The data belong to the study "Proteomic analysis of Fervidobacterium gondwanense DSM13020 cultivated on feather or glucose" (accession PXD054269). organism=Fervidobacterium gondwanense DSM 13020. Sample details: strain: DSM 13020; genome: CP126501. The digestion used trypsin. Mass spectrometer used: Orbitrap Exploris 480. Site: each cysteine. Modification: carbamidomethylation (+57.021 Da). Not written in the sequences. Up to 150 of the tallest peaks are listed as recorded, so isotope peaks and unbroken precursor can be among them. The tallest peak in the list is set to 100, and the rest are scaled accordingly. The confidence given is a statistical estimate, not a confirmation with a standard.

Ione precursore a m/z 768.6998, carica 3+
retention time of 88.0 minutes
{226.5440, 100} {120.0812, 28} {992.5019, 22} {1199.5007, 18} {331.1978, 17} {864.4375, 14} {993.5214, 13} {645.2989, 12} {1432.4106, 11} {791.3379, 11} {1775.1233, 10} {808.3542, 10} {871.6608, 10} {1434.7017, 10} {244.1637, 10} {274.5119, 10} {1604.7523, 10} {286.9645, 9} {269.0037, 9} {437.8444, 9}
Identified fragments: y2 (244.1637) | y3 (331.1978) | y8 (864.4375) | y10 (992.5019) | b6 (645.2989) | b7 (808.3542) | b10 (1199.5007) | b7-NH3 (791.3379) | imm(F) (120.0812)
Proposed peptides:
1. LAAQNM[Oxidation]YFEDIGAFTGEVSPK, 90%
Mods: oxidation on M6; Formula: C103H154N24O34S; Calculated mass: 2303.0780 Da; Matched intensity: 41%; Protein match: Triosephosphate isomerase (tpiA, A0A1M7T648); Location: 50-70; Observed mass: 2303.078 Da